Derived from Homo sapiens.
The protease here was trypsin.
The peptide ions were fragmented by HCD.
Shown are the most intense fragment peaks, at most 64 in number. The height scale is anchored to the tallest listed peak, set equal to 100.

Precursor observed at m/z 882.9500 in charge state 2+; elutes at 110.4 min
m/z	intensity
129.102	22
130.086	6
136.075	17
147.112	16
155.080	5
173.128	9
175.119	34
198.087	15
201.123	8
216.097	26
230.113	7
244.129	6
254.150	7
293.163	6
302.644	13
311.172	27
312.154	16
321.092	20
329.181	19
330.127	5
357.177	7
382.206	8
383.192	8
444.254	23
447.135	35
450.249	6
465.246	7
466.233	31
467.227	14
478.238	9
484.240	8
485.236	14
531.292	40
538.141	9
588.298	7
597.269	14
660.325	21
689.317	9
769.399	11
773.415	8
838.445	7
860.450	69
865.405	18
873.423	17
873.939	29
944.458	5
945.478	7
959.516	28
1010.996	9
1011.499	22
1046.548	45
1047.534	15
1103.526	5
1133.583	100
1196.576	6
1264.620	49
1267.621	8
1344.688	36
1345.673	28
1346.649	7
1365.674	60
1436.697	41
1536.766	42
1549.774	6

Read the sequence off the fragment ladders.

The neutral mass is 1763.885 Da for the 2+ precursor at m/z 882.9500.

The y-ion series, read from the C-terminus, with a start of 19.018 (water plus a proton):
y1 175.119: +156.101 = R
y 444.254: +269.135 = unidentified residues
y 531.292: +87.038 = S
y 660.325: +129.033 = E
y 773.415: +113.090 = L/I
y 860.450: +87.035 = S
y 959.516: +99.066 = V
y 1046.548: +87.032 = S
y 1133.583: +87.035 = S
y 1264.620: +131.037 = M
y 1365.674: +101.054 = T
y 1436.697: +71.023 = A
y 1549.774: +113.077 = L/I
Subtract the last y ion from the whole peptide (MH+): 215.12 = a gap that may be K + S (this step gives no order)

Here is the b series, read from the N-terminus and starting from a proton (1.007):
b2 216.097: +215.090 = a gap that may be N + T, or Q + S (this step gives no order)
b3 329.181: +113.084 = L/I

The steps fix (215.090 Da)LATMSSVSLES(269.135 Da)R, where a mass stands for residues that they leave open. L stands for leucine or isoleucine, which have the same mass.

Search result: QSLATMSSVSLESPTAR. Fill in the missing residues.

Gap 215.090 -> QS (215.091)
Gap 269.135 -> PTA (269.138)
The whole peptide comes to 1763.872 Da, against 1763.885 measured.

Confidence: 0.99
Assignments:
ion	m/z
y1+	175.12
y4+	444.25
y5+	531.29
y6+	660.33
y7+	773.42
y8+	860.45
y9+	959.52
y10+	1046.55
y11+	1133.58
y12+	1264.62
y13+	1365.67
y14+	1436.70
y15+	1549.77
b2+	216.10
b3+	329.18
b2-H2O+	198.09
b3-H2O+	311.17
b3-NH3+	312.15
b4-H2O+	382.21
b4-NH3+	383.19
b5-NH3+	484.24
parent-H2O++	873.94
SL-CO internal	173.13
SL internal	201.12
SPTA internal	357.18